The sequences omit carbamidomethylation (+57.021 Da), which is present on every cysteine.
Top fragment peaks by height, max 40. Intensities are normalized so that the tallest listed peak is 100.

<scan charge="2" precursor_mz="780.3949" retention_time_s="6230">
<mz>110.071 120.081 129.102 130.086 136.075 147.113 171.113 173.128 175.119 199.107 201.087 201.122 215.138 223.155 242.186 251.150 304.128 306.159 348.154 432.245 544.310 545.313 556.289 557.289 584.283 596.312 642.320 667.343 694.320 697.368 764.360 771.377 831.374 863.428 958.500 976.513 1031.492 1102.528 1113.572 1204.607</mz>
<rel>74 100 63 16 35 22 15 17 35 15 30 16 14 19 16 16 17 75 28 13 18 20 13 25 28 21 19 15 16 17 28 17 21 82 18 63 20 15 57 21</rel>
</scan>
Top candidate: EAFVHIVTLEDMR
Estimated probability: 99%
Other possibilities: none found
Elemental formula: C69H110N18O21S
Theoretical neutral mass: 1558.7814 Da
Bond coverage: 8 of 12
Observed mass: 1558.775 Da
Residues the ladder does not order: E1-A2, T8-D11
Assignments: {"imm(H)": 110.07, "imm(F)": 120.08, "internal-VT-CO": 173.13, "y1": 175.12, "b2": 201.09, "internal-VT": 201.12, "internal-TL": 215.14, "internal-HI-CO": 223.16, "internal-HI": 251.15, "y2": 306.16, "b3": 348.15, "a5": 556.29, "y9++": 557.29, "b5": 584.28, "b6": 697.37, "y6": 764.36, "y7": 863.43, "y8-H2O": 958.50, "y8": 976.51, "y9": 1113.57}

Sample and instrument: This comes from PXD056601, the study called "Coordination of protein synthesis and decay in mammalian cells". The sample comes from Mus musculus. Protease: trypsin. Run on Orbitrap Exploris 480, fragmented with HCD.